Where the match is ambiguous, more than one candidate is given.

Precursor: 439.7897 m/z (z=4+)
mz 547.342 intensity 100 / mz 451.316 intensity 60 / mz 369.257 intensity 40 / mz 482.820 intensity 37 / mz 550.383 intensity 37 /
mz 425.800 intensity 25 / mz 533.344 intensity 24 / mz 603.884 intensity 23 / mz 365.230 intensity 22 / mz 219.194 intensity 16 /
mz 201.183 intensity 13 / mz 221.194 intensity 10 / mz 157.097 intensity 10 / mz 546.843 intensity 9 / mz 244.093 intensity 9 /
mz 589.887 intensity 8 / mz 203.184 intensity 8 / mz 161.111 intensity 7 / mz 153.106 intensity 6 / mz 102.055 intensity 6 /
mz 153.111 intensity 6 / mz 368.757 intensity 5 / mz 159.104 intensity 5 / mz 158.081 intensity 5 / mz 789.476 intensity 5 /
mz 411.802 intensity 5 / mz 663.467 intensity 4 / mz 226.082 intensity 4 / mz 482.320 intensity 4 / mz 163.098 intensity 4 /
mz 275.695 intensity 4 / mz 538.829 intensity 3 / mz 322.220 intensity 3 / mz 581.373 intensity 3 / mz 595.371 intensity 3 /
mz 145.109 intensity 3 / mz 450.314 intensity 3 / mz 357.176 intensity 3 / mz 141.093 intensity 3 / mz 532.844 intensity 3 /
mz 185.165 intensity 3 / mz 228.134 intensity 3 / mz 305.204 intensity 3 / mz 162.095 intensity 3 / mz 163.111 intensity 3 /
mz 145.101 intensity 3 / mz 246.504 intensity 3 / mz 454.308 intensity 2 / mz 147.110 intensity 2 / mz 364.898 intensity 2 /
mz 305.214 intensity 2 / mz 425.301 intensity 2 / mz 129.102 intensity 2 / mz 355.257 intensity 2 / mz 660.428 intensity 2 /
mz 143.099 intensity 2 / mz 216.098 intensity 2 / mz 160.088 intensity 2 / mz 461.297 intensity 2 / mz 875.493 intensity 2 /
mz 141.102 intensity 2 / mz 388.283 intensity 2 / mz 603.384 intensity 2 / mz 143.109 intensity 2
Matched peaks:
- y1, 451.32
- y2, 550.38
- y2++, 275.70
- y3, 663.47
- b1++, 369.26
- b2++, 425.80
- b3++, 482.82
- b4++, 547.34
- b5++, 603.88
- b4-NH3++, 538.83
- b5-NH3++, 595.37
- internal NE-CO, 216.10
- internal NE-H2O, 226.08
- internal IN, 228.13
- internal NE, 244.09
- internal INE, 357.18
- imm. E, 102.06
- intact tag, 305.21
Rank 1: [iTRAQ8plex]-K[iTRAQ8plex]INELVK[iTRAQ8plex]
Confidence in the match: high
Alternatives: none found
Mods: an iTRAQ 8-plex tag on the N-terminus, an iTRAQ 8-plex tag on K1 and an iTRAQ 8-plex tag on K7; Molecular formula: C59[13C]21H142N19[15N]3O20; Backbone bonds with an ion: 6 of 6

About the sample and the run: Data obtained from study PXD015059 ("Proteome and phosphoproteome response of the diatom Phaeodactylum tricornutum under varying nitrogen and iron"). The sample was sourced from Phaeodactylum tricornutum. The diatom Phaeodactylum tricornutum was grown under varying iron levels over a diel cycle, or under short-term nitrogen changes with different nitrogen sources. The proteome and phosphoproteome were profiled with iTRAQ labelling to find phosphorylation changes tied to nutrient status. Data acquired on LTQ Orbitrap Velos.